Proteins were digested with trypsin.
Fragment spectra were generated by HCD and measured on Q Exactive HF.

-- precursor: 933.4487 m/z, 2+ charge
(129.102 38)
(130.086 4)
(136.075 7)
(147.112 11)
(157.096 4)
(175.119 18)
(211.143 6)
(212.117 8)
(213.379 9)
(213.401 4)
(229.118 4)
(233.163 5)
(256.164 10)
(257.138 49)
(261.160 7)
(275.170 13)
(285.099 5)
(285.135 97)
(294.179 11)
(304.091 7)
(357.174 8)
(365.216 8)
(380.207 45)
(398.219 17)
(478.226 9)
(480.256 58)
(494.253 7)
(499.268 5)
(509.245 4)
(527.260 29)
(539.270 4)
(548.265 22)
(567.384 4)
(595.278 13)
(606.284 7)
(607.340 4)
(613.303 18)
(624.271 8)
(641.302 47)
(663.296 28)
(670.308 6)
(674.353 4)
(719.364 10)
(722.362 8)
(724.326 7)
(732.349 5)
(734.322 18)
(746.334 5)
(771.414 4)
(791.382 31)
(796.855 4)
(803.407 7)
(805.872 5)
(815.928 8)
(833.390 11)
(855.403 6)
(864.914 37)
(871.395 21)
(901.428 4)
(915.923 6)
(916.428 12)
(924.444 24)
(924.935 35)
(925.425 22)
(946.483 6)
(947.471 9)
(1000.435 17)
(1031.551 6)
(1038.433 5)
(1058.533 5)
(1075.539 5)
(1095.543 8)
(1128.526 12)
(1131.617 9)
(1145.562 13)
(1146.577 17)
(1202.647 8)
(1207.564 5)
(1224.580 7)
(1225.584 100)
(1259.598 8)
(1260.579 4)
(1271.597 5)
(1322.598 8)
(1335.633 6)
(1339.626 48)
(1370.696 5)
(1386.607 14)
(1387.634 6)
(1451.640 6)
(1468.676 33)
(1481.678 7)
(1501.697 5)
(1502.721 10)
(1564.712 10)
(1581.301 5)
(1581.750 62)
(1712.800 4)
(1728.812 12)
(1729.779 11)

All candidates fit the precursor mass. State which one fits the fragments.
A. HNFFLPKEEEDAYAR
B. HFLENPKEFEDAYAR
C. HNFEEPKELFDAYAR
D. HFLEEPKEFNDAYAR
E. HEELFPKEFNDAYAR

HFLENPKEFEDAYAR, option B. Totals of matched b and y ions: 9 for A, 21 for B, 7 for C, 15 for D and 8 for E.

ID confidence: confident
Fragment annotation: imm(Y) 136.075, y1 175.119, internal FL-CO 233.163, a2 257.138, internal FL 261.160, b2 285.135, internal LEN 357.174, b3-H2O 380.207, b3 398.219, y4 480.256, a4 499.268, b4-H2O 509.245, b4 527.260, y5 595.278, y10++ 613.303, b5-NH3 624.271, b5 641.302, y11++ 670.308, y6 724.326, internal PKEFED 746.334, y13++ 791.382, y14++ 864.914, y7 871.395, prec-H2O++ 924.444, prec-NH3++ 924.935, y8 1000.435, y9 1128.526, y10-H2O 1207.564, y10 1225.584, b10 1271.597, y11-NH3 1322.598, y11 1339.626, y12-NH3 1451.640, y12 1468.676, y13-NH3 1564.712, y13 1581.750, y14 1728.812